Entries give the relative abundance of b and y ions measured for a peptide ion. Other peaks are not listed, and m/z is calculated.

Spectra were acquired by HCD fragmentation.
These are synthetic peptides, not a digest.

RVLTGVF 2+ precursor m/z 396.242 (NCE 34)
166.0863; 88 "y1" | 256.1768; 2 "b2" | 265.1547; 1 "y2" | 369.2609; 4 "b3" | 470.3085; 4 "b4"
527.3300; 100 "b5" | 626.3984; 39 "b6"

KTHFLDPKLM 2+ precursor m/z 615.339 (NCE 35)
150.0583; 29 "y1" | 230.1499; 8 "b2" | 263.1424; 33 "y2" | 367.2088; 16 "b3" | 371.6978; 6 "b6(2+)"
391.2374; 16 "y3" | 420.2242; 6 "b7(2+)" | 484.2716; 16 "b8(2+)" | 488.2901; 76 "y4" | 500.7679; 6 "y8(2+)"
514.2772; 18 "b4" | 540.8137; 24 "b9(2+)" | 603.3171; 4 "y5" | 627.3613; 18 "b5" | 716.4011; 2 "y6"
742.3882; 100 "b6" | 839.4410; 8 "b7" | 863.4695; 4 "y7" | 967.5359; 8 "b8" | 1000.5284; 4 "y8"
1101.5762; 2 "y9"

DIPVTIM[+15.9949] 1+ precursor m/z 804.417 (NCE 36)
166.0532; 100 "y1" | 229.1183; 20 "b2" | 279.1373; 41 "y2" | 326.1711; 23 "b3" | 380.1850; 29 "y3"
425.2395; 6 "b4" | 479.2534; 3 "y4" | 526.2871; 7 "b5" | 576.3062; 53 "y5"

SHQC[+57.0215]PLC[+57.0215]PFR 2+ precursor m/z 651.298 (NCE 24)
175.1190; 11 "y1" | 225.0982; 100 "b2" | 353.1568; 40 "b3" | 419.2401; 18 "y3" | 513.1874; 31 "b4"
539.2521; 14 "y8(2+)" | 579.2708; 10 "y4" | 607.7815; 19 "y9(2+)" | 723.3243; 7 "b6" | 789.4076; 53 "y6"
883.3549; 10 "b7" | 949.4382; 77 "y7" | 1077.4968; 90 "y8"

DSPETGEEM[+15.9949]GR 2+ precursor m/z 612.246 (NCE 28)
203.0663; 3 "b2" | 429.1616; 2 "b4" | 508.2184; 2 "y4" | 511.2164; 100 "y9(2+)" | 530.2093; 2 "b5"
554.7324; 2 "y10(2+)" | 637.2610; 2 "y5" | 694.2825; 13 "y6" | 795.3301; 16 "y7" | 924.3727; 5 "y8"
1021.4255; 7 "y9"

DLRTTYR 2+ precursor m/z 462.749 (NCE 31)
175.1190; 8 "y1" | 229.1183; 2 "b2" | 338.1823; 1 "y2" | 348.6930; 3 "y5(2+)" | 385.2194; 2 "b3"
405.2350; 100 "y6(2+)" | 439.2299; 2 "y3" | 540.2776; 8 "y4" | 587.3148; 2 "b5" | 750.3781; 2 "b6"

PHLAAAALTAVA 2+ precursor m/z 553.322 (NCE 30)
189.1234; 77 "y2" | 235.1190; 19 "b2" | 260.1605; 8 "y3" | 316.6794; 19 "b7(2+)" | 348.2030; 8 "b3"
373.2214; 31 "b8(2+)" | 419.2401; 8 "b4" | 423.7452; 92 "b9(2+)" | 459.2638; 27 "b10(2+)" | 490.2773; 15 "b5"
508.7980; 8 "b11(2+)" | 561.3143; 38 "b6" | 632.3515; 85 "b7" | 745.4355; 65 "b8" | 758.4407; 8 "y9"
846.4832; 35 "b9" | 917.5203; 100 "b10"

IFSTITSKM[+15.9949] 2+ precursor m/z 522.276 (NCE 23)
166.0532; 8 "y1" | 261.1598; 50 "b2" | 294.1482; 3 "y2" | 348.1918; 9 "b3" | 381.1802; 7 "y3"
392.1995; 3 "y7(2+)" | 449.2395; 4 "b4" | 465.7337; 6 "y8(2+)" | 482.2279; 29 "y4" | 562.3235; 5 "b5"
595.3120; 15 "y5" | 663.3712; 1 "b6" | 696.3597; 15 "y6" | 783.3917; 100 "y7" | 878.4982; 3 "b8"
930.4601; 14 "y8"

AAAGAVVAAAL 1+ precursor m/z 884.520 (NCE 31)
143.0815; 3 "b2" | 203.1390; 2 "y2" | 214.1186; 5 "b3" | 271.1401; 23 "b4" | 274.1761; 2 "y3"
342.1772; 62 "b5" | 345.2133; 2 "y4" | 441.2456; 100 "b6" | 444.2816; 3 "y5" | 540.3140; 58 "b7"
611.3511; 49 "b8" | 682.3882; 28 "b9" | 753.4254; 5 "b10"

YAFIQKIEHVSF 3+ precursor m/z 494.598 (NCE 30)
166.0863; 49 "y1" | 235.1077; 100 "b2" | 253.1183; 69 "y2" | 382.1761; 33 "b3" | 489.2456; 21 "y4"
494.2665; 16 "y8(2+)" | 550.8086; 42 "y9(2+)" | 565.8033; 12 "b9(2+)" | 615.3375; 16 "b10(2+)" | 618.2882; 12 "y5"
624.3428; 87 "y10(2+)" | 659.8613; 84 "y11(2+)" | 731.3723; 23 "y6" | 859.4672; 40 "y7" | 987.5258; 27 "y8"
1100.6099; 17 "y9"

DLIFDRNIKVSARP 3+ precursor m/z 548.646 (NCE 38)
116.0706; 7 "y1" | 229.1183; 52 "b2" | 329.2057; 4 "y6(2+)" | 342.2024; 5 "b3" | 343.2088; 6 "y3"
430.2408; 36 "y4" | 520.8198; 32 "y9(2+)" | 529.3093; 52 "y5" | 578.3333; 15 "y10(2+)" | 607.8482; 2 "b10(2+)"
651.8675; 100 "y11(2+)" | 657.4042; 16 "y6" | 708.4095; 70 "y12(2+)" | 760.3988; 3 "b6" | 764.9515; 1 "y13(2+)"
770.4883; 3 "y7" | 874.4418; 7 "b7" | 884.5312; 4 "y8" | 987.5258; 2 "b8" | 1115.6207; 1 "b9"